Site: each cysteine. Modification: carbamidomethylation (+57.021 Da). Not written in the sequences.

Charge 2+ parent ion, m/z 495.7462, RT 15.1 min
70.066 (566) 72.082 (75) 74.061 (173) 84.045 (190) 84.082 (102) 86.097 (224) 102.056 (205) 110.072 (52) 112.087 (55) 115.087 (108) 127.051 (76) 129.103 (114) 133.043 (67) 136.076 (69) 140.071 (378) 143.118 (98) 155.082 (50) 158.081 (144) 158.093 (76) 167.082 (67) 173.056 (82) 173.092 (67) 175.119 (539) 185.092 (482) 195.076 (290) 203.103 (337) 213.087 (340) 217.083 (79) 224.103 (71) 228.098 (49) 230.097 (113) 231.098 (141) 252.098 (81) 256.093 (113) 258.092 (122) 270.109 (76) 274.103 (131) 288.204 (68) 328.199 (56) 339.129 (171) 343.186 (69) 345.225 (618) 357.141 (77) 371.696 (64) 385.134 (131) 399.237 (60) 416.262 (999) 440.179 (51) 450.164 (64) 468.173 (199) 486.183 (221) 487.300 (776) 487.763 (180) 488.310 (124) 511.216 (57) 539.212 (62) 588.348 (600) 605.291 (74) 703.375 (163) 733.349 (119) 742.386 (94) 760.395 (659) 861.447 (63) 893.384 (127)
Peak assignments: y1 (175.119), y2 (288.204), y3 (345.225), y4 (416.262), y5 (487.300), y6 (588.348), y7 (703.375), y8 (760.395), y9 (861.447), b2 (231.098), y1-17 (158.093), y3-17 (328.199), y4-17 (399.237), y7-18^2 (343.186), y8-18 (742.386), y8-18^2 (371.696), b2-18 (213.087), b3-18 (270.109), b4-18 (385.134), b5-18 (486.183), a1 (102.056), a2 (203.103), int(TA-18) (155.082), int(GD) (173.056), int(TA) (173.092), int(DT) (217.083), int(TGD-18) (256.093), int(TGD) (274.103), imm(T) (74.061), imm(E-18) (84.045), imm(L/I) (86.097), imm(R-17) (112.087)
First choice: ETGDTAAGLR
Estimated confidence: confident
Also possible: nothing close
Error: +0.1 ppm
Matched intensity: 63%
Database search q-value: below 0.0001
Species: Paracoccus denitrificans
Observed mass: 989.478 Da

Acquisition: Sample origin: Paracoccus denitrificans PD1222. Experimental condition: strain: PD1222; material: cells; time: mid-exponential phase; extract: SDS lysate, tryptic peptides (SP3). Proteins were cut into peptides with trypsin. Tandem mass spectra were obtained on Q Exactive.